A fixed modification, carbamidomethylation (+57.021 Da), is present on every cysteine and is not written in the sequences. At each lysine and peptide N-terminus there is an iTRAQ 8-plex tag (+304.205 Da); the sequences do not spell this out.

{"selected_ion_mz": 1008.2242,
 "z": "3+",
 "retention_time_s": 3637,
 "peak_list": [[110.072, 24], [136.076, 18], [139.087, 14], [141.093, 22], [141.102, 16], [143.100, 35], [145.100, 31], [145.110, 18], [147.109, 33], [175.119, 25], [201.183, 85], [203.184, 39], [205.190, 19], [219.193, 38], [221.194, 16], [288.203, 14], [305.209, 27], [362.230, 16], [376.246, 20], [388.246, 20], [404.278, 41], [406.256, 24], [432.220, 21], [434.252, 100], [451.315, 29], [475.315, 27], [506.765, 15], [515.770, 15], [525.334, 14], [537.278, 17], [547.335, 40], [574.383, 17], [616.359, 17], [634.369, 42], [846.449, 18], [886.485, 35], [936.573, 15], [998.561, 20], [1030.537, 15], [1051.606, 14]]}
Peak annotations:
whole tag: 305.209
a1: 406.256
b1: 434.252
y1: 451.315
y6++: 525.334
b2: 547.335
b3-H2O: 616.359
b3: 634.369
b5: 846.449
y5: 936.573
b7-H2O: 1030.537
Putative IDs:
  EISPDTTLLDLQNNDISELRK 0.90
PTMs: only the fixed ones | Calculated monoisotopic mass: 3021.6444 Da | Explained intensity: 32% | Backbone bonds with an ion: 7 of 20 | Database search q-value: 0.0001 | Protein match: Biglycan (BGN, P21810) | Residues: 87-107 | Protein's organism: Homo sapiens | Precursor neutral mass: 3021.651 Da | Stretches of unproven order: P4-D5, T6-D15, S17-R20

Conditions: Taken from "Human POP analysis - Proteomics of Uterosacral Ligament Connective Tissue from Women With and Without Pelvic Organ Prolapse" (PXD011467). The biological material was derived from Homo sapiens. Recorded for this sample: material: uterosacral ligament connective tissue. Peptides were generated by digestion with trypsin. The measurements were made on Q Exactive.